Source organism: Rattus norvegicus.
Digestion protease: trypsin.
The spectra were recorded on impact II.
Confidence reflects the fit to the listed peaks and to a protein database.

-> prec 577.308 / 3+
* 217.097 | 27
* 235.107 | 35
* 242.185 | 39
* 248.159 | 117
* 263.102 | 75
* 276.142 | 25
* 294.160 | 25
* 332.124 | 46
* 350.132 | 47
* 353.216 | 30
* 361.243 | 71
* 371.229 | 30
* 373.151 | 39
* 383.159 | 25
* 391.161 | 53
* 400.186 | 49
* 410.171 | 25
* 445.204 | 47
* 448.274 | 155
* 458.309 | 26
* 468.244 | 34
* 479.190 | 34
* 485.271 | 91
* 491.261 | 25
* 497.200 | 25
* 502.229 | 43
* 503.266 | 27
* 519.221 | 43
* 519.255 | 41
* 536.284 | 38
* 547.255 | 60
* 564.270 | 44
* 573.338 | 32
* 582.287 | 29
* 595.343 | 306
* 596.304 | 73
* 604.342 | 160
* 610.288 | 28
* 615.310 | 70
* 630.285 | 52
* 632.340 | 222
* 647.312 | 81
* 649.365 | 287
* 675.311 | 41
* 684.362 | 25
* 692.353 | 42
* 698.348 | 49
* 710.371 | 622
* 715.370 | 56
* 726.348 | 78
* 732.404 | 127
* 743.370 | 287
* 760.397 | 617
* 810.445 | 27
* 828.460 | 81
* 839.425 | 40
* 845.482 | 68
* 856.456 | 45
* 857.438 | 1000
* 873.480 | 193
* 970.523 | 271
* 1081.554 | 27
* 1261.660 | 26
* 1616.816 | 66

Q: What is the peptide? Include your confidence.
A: IKENFQIFDFSLTK (99%)

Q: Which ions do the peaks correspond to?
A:
- 217.097: internal-FS-H2O
- 235.107: internal-FS
- 242.185: b2
- 248.159: y2
- 263.102: internal-FD
- 332.124: internal-DFS-H2O
- 350.132: internal-DFS
- 353.216: b3-H2O
- 361.243: y3
- 371.229: b3
- 373.151: internal-ENF-H2O
- 391.161: internal-ENF
- 410.171: internal-FDF
- 448.274: y4
- 468.244: b4-NH3
- 485.271: b4
- 497.200: internal-FDFS
- 519.221: internal-ENFQ
- 519.255: internal-KENF
- 536.284: internal-FQIF
- 595.343: y5
- 604.342: a5
- 615.310: b5-NH3
- 632.340: b5
- 692.353: y6-H2O
- 710.371: y6
- 732.404: a6
- 743.370: b6-NH3
- 760.397: b6
- 839.425: y7-H2O
- 845.482: a7
- 856.456: b7-NH3
- 857.438: y7
- 873.480: b7
- 970.523: y8
- 1081.554: y9-NH3
- 1616.816: y13

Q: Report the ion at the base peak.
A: m/z 857.438 corresponds to y7, i.e. the last 7 residues (FDFSLTK), charge 1+.

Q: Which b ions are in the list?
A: b2, b3, b4, b5, b6 and b7.

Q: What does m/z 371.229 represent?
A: At m/z 371.229 the ion is b3, which denotes the first 3 residues (IKE), charge 1+.